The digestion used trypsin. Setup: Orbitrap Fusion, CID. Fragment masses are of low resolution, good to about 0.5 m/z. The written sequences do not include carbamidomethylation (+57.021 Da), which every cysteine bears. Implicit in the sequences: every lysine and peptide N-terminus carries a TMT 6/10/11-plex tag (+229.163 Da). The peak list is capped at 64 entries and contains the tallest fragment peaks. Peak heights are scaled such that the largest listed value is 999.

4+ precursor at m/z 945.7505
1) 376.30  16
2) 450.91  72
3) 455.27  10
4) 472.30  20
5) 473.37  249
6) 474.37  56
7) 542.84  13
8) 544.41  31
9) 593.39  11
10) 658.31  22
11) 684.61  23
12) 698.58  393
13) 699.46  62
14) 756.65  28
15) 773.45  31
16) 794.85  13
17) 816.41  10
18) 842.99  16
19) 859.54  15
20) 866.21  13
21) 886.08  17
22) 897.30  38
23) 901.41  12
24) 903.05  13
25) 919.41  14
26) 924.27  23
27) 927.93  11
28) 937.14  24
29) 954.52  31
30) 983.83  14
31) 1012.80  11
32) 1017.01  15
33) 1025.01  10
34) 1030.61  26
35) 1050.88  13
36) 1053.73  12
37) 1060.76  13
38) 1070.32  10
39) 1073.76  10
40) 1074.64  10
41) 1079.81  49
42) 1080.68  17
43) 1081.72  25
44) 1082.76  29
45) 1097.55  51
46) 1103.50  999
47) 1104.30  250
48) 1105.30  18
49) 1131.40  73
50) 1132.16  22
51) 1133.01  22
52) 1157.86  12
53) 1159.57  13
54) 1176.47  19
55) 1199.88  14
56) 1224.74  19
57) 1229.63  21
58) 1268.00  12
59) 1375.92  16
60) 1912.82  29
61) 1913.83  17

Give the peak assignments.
{"1103.50": "b27+++", "698.58": "b9++", "473.37": "y2+", "1131.40": "b17++", "450.91": "b4++", "474.37": "y2+ iso1", "544.41": "y3+", "773.45": "y5+", "1030.61": "y7+", "1081.72": "b16++", "924.27": "b13++", "1229.63": "y9-NH3+"}

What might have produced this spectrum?
SILKPSTPIPPQEGEEVGESSEEQDNAPK [secure]

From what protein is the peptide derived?
Tight junction protein 2 (TJP2, Q9UDY2), residues 1048 to 1076.

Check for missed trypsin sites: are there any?
Count: 0.

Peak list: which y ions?
y2, y3, y5 and y7.